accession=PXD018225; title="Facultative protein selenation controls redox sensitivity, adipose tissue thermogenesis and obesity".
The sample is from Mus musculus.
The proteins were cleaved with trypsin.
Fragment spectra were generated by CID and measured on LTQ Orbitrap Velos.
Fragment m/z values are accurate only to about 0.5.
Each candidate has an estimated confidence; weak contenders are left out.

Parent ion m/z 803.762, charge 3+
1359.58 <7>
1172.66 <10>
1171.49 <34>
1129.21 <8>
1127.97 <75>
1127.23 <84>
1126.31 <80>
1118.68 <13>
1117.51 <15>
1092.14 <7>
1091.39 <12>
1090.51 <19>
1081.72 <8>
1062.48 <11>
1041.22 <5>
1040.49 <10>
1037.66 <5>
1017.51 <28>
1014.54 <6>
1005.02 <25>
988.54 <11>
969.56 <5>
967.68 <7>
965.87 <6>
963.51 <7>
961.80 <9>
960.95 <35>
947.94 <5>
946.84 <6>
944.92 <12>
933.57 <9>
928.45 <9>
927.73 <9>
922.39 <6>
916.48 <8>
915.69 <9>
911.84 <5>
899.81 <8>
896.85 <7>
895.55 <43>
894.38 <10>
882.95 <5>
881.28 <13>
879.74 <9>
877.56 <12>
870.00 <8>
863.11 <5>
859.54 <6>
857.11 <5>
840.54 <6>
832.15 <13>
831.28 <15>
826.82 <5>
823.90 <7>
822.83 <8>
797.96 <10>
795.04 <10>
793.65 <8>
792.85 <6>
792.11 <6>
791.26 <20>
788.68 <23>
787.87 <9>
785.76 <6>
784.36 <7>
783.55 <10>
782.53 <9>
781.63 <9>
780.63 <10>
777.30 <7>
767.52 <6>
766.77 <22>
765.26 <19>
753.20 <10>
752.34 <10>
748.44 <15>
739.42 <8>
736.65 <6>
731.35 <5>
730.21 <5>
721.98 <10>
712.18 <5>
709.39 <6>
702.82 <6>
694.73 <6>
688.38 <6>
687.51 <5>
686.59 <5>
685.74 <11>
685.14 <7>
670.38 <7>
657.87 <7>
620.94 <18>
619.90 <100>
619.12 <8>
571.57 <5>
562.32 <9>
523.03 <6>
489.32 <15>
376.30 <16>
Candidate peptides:
* (+229.16)-GFSGGMK(+229.16)DMYEQMLK(+229.16) | almost certain
PTMs: a TMT 6/10/11-plex tag on the N-terminus, a TMT 6/10/11-plex tag on K7 and a TMT 6/10/11-plex tag on K15 | Chemical formula: C98[13C]12H176N21[15N]3O29S3 | Intensity explained: 32% | Taxon: Mus musculus
Interpreted peaks: {"376.30": "y1", "489.32": "y2", "562.32": "b7^2", "619.90": "b8^2", "685.74": "b9^2", "748.44": "y4", "766.77": "b10^2", "797.96": "p-H2O^3", "831.28": "b11^2", "859.54": "y5-H2O", "877.56": "y5", "895.55": "b12^2", "944.92": "y12^2", "960.95": "b13^2", "988.54": "y13^2", "1017.51": "b14^2", "1040.49": "y6", "1062.48": "y14^2", "1171.49": "y7", "1172.66": "y7 13C"}